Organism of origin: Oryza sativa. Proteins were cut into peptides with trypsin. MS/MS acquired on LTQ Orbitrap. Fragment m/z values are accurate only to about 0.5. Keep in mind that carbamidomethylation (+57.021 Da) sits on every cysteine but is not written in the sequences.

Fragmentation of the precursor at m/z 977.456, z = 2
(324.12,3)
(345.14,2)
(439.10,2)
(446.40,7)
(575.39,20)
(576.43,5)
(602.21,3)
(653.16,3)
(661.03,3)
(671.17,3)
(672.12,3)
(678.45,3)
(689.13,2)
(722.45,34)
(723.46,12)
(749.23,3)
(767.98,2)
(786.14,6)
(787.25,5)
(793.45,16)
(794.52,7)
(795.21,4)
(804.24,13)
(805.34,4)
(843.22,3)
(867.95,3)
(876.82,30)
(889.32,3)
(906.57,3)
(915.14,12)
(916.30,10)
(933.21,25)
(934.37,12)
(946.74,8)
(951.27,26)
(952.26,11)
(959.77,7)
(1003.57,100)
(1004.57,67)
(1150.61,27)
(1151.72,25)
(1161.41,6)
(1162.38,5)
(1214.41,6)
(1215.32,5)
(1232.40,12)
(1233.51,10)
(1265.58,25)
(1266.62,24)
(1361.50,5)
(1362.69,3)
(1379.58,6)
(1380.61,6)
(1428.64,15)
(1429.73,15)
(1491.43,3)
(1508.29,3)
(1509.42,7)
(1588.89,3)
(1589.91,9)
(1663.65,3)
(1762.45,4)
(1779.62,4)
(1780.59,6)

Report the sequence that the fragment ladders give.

The 2+ precursor ion, m/z 977.456, has neutral mass 1952.897 Da.

For the y series, read from the C-terminus and start from water plus a proton (19.018):
y? 345.14: +326.12 = perhaps Y + Y
y? 446.40: +101.26 = T
y? 575.39: +128.99 = E
y? 722.45: +147.06 = F
y? 793.45: +71.00 = A
y? 906.57: +113.12 = L/I
y? 1003.57: +97.00 = P
y? 1150.61: +147.04 = F
y? 1265.58: +114.97 = D
y? 1428.64: +163.06 = Y
Mass difference, last y ion to MH+: 525.26 = an unread stretch

Stepping through the b ions from the N-terminus, beginning from a proton (1.007):
b? 689.13: +688.12 = an unread stretch
b? 804.24: +115.11 = D
b? 951.27: +147.03 = F
b? 1161.41: +210.14 = a gap, perhaps L/I + P
b? 1232.40: +70.99 = A
b? 1379.58: +147.18 = F
b? 1779.62: +400.04 = an unread stretch
Last b ion to whole peptide (MH+, less water): 156.27 = R

Given the precursor mass, the b ion at 1779.62 and the y ion at 345.14 break bonds that are 169.85 apart: a gap, perhaps A + V, or G + L/I

These steps get as far as [gap 525.26]YDFPLAFET[gap 169.85]R, leaving the gaps open. L = Leu or Ile.

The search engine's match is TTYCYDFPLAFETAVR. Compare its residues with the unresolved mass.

The gap of 525.26 is TTYC[Carbamidomethyl], calculated 525.189.
The gap of 169.85 is AV, calculated 170.106.
Its calculated mass is 1952.898 Da, and the precursor gives 1952.897.

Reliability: firm, 99%
Interpreted peaks: 345.14 = y3, 446.40 = y4, 575.39 = y5, 576.43 = y5 13C, 671.17 = b5-H2O, 689.13 = b5, 722.45 = y6, 723.46 = y6 13C, 793.45 = y7, 794.52 = y7 13C, 804.24 = b6, 805.34 = b6 13C, 876.82 = y14++, 906.57 = y8, 933.21 = b7-H2O, 934.37 = b7-H2O 13C, 951.27 = b7, 952.26 = b7 13C, 1003.57 = y9, 1004.57 = y9 13C, 1150.61 = y10, 1161.41 = b9, 1162.38 = b9 13C, 1214.41 = b10-H2O, 1215.32 = b10-H2O 13C, 1232.40 = b10, 1233.51 = b10 13C, 1265.58 = y11, 1266.62 = y11 13C, 1361.50 = b11-H2O, 1362.69 = b11-H2O 13C, 1379.58 = b11, 1380.61 = b11 13C, 1428.64 = y12, 1429.73 = y12 13C, 1663.65 = b14-NH3, 1779.62 = b15